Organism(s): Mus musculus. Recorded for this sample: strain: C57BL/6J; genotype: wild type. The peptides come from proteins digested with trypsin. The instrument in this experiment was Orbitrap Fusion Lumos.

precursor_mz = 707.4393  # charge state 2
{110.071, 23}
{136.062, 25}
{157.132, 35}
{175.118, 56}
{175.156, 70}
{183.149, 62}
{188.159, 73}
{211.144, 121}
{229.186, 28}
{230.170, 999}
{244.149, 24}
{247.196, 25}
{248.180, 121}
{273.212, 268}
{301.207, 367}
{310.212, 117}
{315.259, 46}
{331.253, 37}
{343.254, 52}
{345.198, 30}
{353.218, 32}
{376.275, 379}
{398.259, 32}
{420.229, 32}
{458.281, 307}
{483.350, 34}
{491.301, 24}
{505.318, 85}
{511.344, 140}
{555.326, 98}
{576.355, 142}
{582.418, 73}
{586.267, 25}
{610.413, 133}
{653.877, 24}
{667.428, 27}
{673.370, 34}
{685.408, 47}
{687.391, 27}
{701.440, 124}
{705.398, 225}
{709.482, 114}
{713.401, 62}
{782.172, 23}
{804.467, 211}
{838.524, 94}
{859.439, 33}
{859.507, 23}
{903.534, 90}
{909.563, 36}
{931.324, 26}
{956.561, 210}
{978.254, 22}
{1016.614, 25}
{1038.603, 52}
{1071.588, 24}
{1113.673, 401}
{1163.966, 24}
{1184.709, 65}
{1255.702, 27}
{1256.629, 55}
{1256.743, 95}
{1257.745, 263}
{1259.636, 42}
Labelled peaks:
ion	m/z
whole tag	230.170
y8	1113.673
y1	376.275
b1	301.207
a1	273.212
y4	705.398
y5	804.467
y3	576.355
b3	511.344
b4	610.413
PL internal	211.144
PLV internal	310.212
b5	709.482
b6	838.524
y6	903.534
y2	505.318
a4	582.418
PL-CO internal	183.149
b8	1038.603
b7	909.563
a3	483.350
b2	398.259
y4-H2O	687.391
y7	1016.614
Proposed peptide: [TMT6plex]-APLVVEAEK[TMT6plex], probability 0.99
Monoisotopic mass: 1412.8645 Da | Precursor error: -0.3 ppm | Explained intensity: 64% | Bond coverage: 8 of 8 | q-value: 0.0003 | Source protein: Laminin subunit alpha-3 (Lama3, Q61789) | Location: 2133-2141 | Residues whose order the peaks leave open: none